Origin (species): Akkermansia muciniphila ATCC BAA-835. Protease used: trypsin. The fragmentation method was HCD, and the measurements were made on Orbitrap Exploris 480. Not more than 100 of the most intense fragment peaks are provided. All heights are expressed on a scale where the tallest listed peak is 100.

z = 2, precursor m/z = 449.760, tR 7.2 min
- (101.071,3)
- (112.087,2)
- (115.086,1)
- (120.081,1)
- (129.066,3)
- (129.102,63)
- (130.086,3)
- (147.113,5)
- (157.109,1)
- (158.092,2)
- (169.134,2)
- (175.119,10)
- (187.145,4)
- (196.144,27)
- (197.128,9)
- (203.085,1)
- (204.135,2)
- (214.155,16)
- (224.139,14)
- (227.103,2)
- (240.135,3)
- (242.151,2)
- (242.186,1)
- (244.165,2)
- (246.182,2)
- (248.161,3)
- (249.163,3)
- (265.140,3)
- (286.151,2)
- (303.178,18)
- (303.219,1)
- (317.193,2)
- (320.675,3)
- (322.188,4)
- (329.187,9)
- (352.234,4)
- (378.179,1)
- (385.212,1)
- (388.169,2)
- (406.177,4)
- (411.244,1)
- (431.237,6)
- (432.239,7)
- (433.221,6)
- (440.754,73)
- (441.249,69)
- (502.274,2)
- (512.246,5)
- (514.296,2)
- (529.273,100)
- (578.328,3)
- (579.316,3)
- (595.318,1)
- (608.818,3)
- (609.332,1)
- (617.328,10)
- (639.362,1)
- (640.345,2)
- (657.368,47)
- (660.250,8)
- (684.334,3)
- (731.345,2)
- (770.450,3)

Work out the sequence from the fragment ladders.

The precursor at m/z 449.760, charge 2+, has a neutral mass of 897.505 Da.

From the C-terminus, the y series, with water plus one proton (19.018) as its origin:
y1 175.119: +156.101 = R
y2 303.178: +128.059 = Q
y4 529.273: +226.095 = a gap, perhaps E + P
y5 657.368: +128.095 = K
y6 770.450: +113.082 = L/I
Subtracting the last y ion from MH+: 128.06 = Q

Putting the steps together: QLK[226.095]QR. This is not a full sequence. L stands for leucine or isoleucine, which have the same mass.

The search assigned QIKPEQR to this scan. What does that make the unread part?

PE accounts for the 226.095 gap (calc. 226.095).
The whole peptide comes to 897.503 Da, against 897.505 measured.

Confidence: confident
Explained peaks: 175.119 (y1), 303.178 (y2), 529.273 (y4), 265.140 (y4++), 657.368 (y5), 329.187 (y5++), 770.450 (y6), 242.151 (b2), 157.109 (y1-H2O), 158.092 (y1-NH3), 286.151 (y2-NH3), 512.246 (y4-NH3), 639.362 (y5-H2O), 640.345 (y5-NH3), 320.675 (y5-NH3++), 224.139 (b2-H2O), 352.234 (b3-H2O), 578.328 (b5-H2O), 579.316 (b5-NH3), 101.071 (a1), 214.155 (a2), 440.754 (precursor-H2O++), 441.249 (precursor-NH3++), 227.103 (int(PE)), 242.186 (int(IK)), 112.087 (imm R-NH3)